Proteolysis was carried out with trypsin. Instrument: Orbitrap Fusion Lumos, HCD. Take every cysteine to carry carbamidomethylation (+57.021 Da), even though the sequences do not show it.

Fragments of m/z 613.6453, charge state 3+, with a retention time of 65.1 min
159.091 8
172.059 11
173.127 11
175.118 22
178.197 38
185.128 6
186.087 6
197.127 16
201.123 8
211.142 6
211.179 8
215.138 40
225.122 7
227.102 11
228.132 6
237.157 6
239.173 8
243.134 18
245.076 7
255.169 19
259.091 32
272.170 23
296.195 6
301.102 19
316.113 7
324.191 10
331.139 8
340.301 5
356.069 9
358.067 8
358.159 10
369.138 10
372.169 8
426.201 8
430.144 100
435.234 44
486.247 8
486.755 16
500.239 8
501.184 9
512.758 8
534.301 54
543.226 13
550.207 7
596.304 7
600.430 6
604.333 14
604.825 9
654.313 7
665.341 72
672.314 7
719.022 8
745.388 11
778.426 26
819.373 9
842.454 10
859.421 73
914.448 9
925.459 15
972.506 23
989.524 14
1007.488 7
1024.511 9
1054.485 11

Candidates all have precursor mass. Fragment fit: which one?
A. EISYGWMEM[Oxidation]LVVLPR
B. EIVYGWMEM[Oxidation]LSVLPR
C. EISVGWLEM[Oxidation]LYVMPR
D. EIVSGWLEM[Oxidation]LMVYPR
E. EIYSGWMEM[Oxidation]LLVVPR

D
Series b and y, matched ions: 3 for A, 3 for B, 9 for C, 11 for D and 3 for E.

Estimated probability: 99%
Interpreted peaks: 175.118: y1 | 272.170: y2 | 435.234: y3 | 534.301: y4 | 665.341: y5 | 778.426: y6 | 925.459: y7 | 1054.485: y8 | 243.134: b2 | 486.247: b5 | 914.448: b8 | 225.122: b2-H2O | 324.191: b3-H2O | 654.313: b6-H2O | 215.138: a2 | 331.139: int. SGW | 159.091: immonium W